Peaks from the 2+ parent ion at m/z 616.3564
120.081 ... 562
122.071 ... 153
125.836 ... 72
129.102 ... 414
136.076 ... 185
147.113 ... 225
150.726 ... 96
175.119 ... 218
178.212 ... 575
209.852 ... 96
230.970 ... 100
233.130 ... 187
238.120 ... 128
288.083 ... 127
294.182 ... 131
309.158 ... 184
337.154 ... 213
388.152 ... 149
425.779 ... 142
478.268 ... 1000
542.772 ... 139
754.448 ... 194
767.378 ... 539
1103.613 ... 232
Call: KGEVINIPSFK
Assignment confidence: very likely, 90%
PTMs: none | Elemental formula: C57H94N14O16 | Monoisotopic mass: 1230.6972 Da | Error: +0.8 ppm | Bond coverage: 4 of 10 | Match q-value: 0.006 | Precursor neutral mass: 1230.698 Da
Fragment annotation: 120.081 immonium F, 129.102 y1-H2O, 147.113 y1, 294.182 y2, 478.268 y4, 754.448 b7, 1103.613 y10

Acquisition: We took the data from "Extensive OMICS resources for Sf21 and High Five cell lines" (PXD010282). Species in the dataset: Spodoptera frugiperda and Trichoplusia ni. Sample details: strain: High Five; material: cells; extract: tryptic peptides, high pH reversed-phase prefractionated; method: MaxQuant Andromeda peak list, HCD FTMS. The protease used was trypsin. Fragment m/z values are singly charged equivalents where a charge could be assigned, and as recorded otherwise.